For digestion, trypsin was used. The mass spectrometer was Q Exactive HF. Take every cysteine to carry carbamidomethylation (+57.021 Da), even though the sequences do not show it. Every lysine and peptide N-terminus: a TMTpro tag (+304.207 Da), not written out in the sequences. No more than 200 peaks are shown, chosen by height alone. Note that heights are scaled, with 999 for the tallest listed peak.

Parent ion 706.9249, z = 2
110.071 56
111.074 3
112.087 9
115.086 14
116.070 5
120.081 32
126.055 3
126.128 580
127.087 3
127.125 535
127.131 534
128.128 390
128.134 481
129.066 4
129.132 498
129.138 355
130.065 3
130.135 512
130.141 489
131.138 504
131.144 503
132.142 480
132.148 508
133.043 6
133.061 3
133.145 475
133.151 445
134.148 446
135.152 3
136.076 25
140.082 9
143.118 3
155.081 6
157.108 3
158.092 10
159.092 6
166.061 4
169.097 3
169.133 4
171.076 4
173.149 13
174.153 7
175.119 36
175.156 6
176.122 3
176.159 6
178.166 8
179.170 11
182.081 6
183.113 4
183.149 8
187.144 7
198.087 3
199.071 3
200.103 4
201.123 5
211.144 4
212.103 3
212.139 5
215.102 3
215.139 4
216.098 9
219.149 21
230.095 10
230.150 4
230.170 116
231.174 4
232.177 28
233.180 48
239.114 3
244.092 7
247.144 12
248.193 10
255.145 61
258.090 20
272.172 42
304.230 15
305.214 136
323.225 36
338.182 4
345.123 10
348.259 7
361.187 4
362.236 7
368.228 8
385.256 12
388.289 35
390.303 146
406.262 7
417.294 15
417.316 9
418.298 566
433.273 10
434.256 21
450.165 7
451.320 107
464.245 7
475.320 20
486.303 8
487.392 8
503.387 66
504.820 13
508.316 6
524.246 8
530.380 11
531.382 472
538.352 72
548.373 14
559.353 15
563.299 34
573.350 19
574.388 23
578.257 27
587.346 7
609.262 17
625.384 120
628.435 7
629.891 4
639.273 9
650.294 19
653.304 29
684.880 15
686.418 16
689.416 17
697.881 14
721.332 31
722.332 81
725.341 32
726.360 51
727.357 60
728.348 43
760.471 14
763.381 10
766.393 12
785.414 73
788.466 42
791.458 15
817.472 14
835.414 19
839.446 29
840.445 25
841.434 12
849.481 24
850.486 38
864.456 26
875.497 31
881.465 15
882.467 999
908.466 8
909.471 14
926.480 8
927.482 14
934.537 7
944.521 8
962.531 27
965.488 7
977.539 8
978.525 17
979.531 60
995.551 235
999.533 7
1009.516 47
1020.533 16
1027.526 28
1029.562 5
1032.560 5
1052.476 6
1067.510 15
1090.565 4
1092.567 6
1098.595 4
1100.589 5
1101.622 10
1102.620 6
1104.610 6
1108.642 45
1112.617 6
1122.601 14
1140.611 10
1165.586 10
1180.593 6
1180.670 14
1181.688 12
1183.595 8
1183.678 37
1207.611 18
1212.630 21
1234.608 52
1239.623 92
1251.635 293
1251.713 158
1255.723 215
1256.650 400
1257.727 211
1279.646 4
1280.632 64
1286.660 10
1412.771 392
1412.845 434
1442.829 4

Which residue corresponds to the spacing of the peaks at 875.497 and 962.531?
The gap amounts to 87.034; the matching residue is serine (S) at residue mass 87.032.

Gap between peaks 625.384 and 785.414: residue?
Difference 160.030, in line with cysteine (C) with carbamidomethylation (residue mass 160.031).

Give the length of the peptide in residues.
Its length is 7 residues.

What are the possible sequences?
LLPCSSK (99%)

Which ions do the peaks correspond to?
[(126.128, "reporter"), (127.125, "reporter"), (127.131, "reporter"), (128.128, "reporter"), (128.134, "reporter"), (129.132, "reporter"), (129.138, "reporter"), (130.135, "reporter"), (130.141, "reporter"), (131.138, "reporter"), (131.144, "reporter"), (132.142, "reporter"), (132.148, "reporter"), (133.043, "imm C(cam)"), (133.145, "reporter"), (133.151, "reporter"), (134.148, "reporter"), (135.152, "reporter"), (183.149, "LP-CO internal"), (211.144, "LP internal"), (230.095, "PC-CO internal"), (258.090, "PC internal"), (305.214, "tag ion"), (345.123, "PCS internal"), (390.303, "a1+"), (418.298, "b1+"), (451.320, "y1+"), (503.387, "a2+"), (531.382, "b2+"), (538.352, "y2+"), (625.384, "y3+"), (628.435, "b3+"), (760.471, "a4+"), (785.414, "y4+"), (788.466, "b4+"), (864.456, "y5-H2O+"), (875.497, "b5+"), (882.467, "y5+"), (934.537, "a6+"), (944.521, "b6-H2O+"), (962.531, "b6+"), (977.539, "y6-H2O+"), (978.525, "y6-NH3+"), (995.551, "y6+"), (1412.845, "p+")]
Probable co-eluting peptide: EEYISTLPR/2 at m/z 706.39, with y1+ 175.119, y2+ 272.172, y3+ 385.256, y4+ 486.303, b2+ 563.299, y6+ 686.418, b3+ 726.360, b4+ 839.446, y7+ 849.481, b5+ 926.480, b6+ 1027.526, b7+ 1140.611